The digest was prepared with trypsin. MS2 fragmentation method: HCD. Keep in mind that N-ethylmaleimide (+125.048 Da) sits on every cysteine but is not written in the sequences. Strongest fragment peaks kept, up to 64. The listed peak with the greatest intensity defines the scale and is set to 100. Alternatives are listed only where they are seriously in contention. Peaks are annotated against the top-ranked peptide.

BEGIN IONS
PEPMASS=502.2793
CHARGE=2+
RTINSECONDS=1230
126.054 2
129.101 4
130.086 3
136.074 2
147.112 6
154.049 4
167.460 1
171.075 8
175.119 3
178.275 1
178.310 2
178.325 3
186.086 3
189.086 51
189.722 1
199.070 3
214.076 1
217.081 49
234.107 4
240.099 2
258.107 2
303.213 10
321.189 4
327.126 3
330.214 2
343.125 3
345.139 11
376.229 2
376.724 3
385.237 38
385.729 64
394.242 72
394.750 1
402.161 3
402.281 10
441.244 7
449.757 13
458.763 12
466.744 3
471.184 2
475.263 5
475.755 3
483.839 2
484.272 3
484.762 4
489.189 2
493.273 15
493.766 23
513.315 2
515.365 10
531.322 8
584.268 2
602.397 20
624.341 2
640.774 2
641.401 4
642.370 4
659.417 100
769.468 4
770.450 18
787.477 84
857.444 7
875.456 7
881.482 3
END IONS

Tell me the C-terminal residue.
That is lysine (K).

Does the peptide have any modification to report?
No, nothing to report.

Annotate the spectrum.
mz,ion
129.101,y_1-H2O
130.086,y_1-NH3
147.112,y_1
186.086,QG internal
189.086,a_2
199.070,b_2-H2O
217.081,b_2
240.099,EQ-H2O internal
258.107,EQ internal
303.213,y_2
327.126,b_3-H2O
330.214,y_6²⁺
345.139,b_3
385.237,y_7-H2O²⁺
385.729,y_7-NH3²⁺
394.242,y_7²⁺
402.161,b_4
402.281,y_3
449.757,y_8-H2O²⁺
458.763,y_8²⁺
471.184,b_5-H2O
489.189,b_5
493.273,p-H2O²⁺
493.766,p-NH3²⁺
515.365,y_4
584.268,b_6-H2O
602.397,y_5
641.401,y_6-H2O
659.417,y_6
769.468,y_7-H2O
770.450,y_7-NH3
787.477,y_7
857.444,b_8

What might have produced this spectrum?
- SEQGSLVRK [near certain]

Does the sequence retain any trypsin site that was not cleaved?
The count is 1, after R8.

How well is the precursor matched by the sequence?
With a calculated m/z of 502.2802, the error comes to -1.8 ppm.